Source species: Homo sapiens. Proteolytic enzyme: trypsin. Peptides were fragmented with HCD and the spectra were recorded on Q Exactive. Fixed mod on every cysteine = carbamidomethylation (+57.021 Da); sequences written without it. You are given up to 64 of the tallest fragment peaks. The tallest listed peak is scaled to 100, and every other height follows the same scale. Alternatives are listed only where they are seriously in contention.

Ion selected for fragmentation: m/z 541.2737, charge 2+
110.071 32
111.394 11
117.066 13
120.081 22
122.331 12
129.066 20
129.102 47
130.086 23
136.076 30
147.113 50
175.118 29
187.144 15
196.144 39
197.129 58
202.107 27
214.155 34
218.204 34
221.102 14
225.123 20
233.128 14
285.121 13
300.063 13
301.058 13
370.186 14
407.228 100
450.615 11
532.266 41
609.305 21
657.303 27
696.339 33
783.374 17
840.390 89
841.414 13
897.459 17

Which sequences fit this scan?
QIGSSAMPYK
Chance of being right: 99%

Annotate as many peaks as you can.
129.102 -> y1-H2O+, 130.086 -> y1-NH3+, 136.076 -> imm(Y), 147.113 -> y1+, 214.155 -> a2+, 225.123 -> b2-NH3+, 407.228 -> y3+, 532.266 -> p-H2O++, 609.305 -> y5+, 657.303 -> b7-H2O+, 696.339 -> y6+, 783.374 -> y7+, 840.390 -> y8+

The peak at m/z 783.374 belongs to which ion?
The ion observed at m/z 783.374 is y7+. It represents the last 7 residues (SSAMPYK), charge 1+.